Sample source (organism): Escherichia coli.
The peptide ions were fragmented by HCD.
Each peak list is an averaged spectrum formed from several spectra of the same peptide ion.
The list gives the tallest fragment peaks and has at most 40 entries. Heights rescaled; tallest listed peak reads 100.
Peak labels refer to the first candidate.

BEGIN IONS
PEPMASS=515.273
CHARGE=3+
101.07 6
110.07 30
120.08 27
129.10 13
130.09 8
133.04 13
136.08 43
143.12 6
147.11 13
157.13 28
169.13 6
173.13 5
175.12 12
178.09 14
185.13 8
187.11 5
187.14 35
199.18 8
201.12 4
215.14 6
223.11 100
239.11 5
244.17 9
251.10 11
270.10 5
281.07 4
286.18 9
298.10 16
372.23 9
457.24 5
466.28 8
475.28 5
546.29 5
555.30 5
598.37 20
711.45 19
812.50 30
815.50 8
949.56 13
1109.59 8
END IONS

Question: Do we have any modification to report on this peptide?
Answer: Yes, it has carbamidomethylation on C5.

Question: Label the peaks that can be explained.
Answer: 286.18 -> y3, 598.37 -> y6, 711.45 -> y7, 812.50 -> y8, 949.56 -> y9, 475.28 -> y9++, 1109.59 -> y10, 555.30 -> y10++, 251.10 -> b2, 466.28 -> y9-H2O++, 546.29 -> y10-H2O++, 223.11 -> a2, 157.13 -> internal AI-CO, 185.13 -> internal AI, 187.14 -> internal TL-CO, 215.14 -> internal TL, 239.11 -> internal HT, 270.10 -> internal C(cam)H-CO, 298.10 -> internal C(cam)H, 110.07 -> H immonium, 133.04 -> C(cam) immonium, 136.08 -> Y immonium

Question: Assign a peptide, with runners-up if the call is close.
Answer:
1. SYAIC(cam)HTLGVRPGL | 0.99